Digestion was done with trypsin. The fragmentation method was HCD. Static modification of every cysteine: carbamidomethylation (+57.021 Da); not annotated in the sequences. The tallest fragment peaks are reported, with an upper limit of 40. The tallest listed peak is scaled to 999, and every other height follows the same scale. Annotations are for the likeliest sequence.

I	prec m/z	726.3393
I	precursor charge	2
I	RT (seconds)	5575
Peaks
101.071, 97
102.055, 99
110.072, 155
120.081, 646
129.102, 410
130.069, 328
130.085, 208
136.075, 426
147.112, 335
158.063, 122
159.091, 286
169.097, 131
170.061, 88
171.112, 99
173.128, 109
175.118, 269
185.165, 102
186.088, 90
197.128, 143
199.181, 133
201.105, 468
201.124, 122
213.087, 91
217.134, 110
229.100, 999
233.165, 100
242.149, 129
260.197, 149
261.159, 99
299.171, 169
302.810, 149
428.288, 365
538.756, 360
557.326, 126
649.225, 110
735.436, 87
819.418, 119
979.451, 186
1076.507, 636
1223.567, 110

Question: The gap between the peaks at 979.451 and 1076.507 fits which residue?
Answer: gap=97.056; residue=proline (P); residue mass=97.053

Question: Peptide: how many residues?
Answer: 12 residues.

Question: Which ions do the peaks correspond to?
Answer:
* 229.100 = b2
* 120.081 = immonium F
* 1076.507 = y9
* 201.105 = a2
* 129.102 = y1-H2O
* 428.288 = y4
* 538.756 = y9++
* 147.112 = y1
* 130.069 = a1
* 130.085 = y1-NH3
* 979.451 = y8
* 260.197 = y2
* 169.097 = internal-PA
* 557.326 = y5
* 158.063 = b1
* 819.418 = y7
* 1223.567 = y10
* 649.225 = internal-PCFDE
* 102.055 = immonium E

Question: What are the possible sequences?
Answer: [Delta:H(2)C(2)]-MAFPCFDEPALK [85%]

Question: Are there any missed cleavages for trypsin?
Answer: None were missed.

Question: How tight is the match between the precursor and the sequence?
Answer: The error is +1.1 ppm, given a calculated m/z of 726.3385.